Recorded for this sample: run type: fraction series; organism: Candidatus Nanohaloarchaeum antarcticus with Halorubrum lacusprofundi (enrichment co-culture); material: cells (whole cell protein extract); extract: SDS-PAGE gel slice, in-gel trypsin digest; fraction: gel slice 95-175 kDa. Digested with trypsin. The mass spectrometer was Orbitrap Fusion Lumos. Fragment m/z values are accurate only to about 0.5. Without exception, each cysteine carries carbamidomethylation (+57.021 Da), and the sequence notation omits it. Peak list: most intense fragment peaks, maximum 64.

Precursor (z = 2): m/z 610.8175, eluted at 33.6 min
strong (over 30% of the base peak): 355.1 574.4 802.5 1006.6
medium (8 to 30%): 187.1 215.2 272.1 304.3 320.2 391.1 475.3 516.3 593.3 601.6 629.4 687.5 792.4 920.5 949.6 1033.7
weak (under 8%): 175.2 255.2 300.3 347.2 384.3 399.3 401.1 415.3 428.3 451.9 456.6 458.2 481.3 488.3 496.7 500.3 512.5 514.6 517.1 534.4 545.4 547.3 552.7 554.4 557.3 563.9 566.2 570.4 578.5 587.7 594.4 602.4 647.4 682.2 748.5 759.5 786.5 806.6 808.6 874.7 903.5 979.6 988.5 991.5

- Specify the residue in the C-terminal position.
  Arginine, R.

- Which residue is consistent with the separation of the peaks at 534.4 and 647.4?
  The gap equals 113.0 and corresponds to leucine or isoleucine (L/I), which has a residue mass of 113.1.

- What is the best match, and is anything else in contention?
  DVGFDIVQTAR - near certain, 99%

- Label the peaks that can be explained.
  175.2 → y1
347.2 → y3
475.3 → y4
574.4 → y5
687.5 → y6
802.5 → y7
949.6 → y8
1006.6 → y9
215.2 → b2
272.1 → b3
534.4 → b5
647.4 → b6
458.2 → y4-NH3
557.3 → y5-NH3
988.5 → y9-H2O
516.3 → b5-H2O
629.4 → b6-H2O
187.1 → a2
391.1 → a4
601.6 → prec-H2O++
517.1 → b5-H2O isotope

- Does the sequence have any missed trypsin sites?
  None present.

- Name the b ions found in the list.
  b2, b3, b5 and b6.

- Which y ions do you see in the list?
  y1, y3, y4, y5, y6, y7, y8 and y9.